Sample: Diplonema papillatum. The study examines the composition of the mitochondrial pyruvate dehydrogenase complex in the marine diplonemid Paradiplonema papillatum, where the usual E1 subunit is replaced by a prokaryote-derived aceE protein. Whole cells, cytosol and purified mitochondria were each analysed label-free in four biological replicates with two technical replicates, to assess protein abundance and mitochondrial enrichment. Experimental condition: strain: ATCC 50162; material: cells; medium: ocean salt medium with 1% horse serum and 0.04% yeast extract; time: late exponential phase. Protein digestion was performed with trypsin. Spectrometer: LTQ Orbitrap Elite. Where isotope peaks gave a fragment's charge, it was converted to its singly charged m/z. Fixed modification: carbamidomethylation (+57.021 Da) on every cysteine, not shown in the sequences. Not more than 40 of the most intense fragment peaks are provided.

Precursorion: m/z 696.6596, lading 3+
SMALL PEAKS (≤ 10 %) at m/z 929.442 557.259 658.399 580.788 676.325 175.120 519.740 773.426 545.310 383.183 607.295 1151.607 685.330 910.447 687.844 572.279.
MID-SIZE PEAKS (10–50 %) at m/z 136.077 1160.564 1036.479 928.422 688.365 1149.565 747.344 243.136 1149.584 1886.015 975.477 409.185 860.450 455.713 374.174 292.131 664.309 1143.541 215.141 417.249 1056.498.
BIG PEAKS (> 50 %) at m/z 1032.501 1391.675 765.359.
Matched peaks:
- 175.120: y1
- 417.249: y3
- 545.310: y4
- 658.399: y5
- 773.426: y6
- 860.450: y7
- 975.477: y8
- 1032.501: y9
- 1160.564: y10
- 580.788: y10^2+
- 409.185: b4
- 607.295: b6
- 664.309: b7
- 765.359: b8
- 383.183: b8^2+
- 928.422: b9
- 1056.498: b10
- 557.259: b11^2+
- 1143.541: y10-NH3
- 572.279: y10-NH3^2+
- 747.344: b8-H2O
- 374.174: b8-H2O^2+
- 455.713: b9-H2O^2+
- 519.740: b10-H2O^2+
- 215.141: LE-CO internal
- 243.136: LE internal
- 292.131: YQ internal
- 136.077: immonium Y
Leading candidate: HGVDPTGTYQGDSDLQLER [almost certain]
Mods: none
Chemical formula: C87H134N26O34
Theoretical neutral mass: 2086.9556 Da
Mass error: +0.7 ppm
Intensity explained: 68%
Cleavages seen: 13 of 18
Neutral mass: 2086.957 Da
Specificity: one end was not made by the enzyme
Stretches of unproven order: H1-D4, P5-T6, L17-E18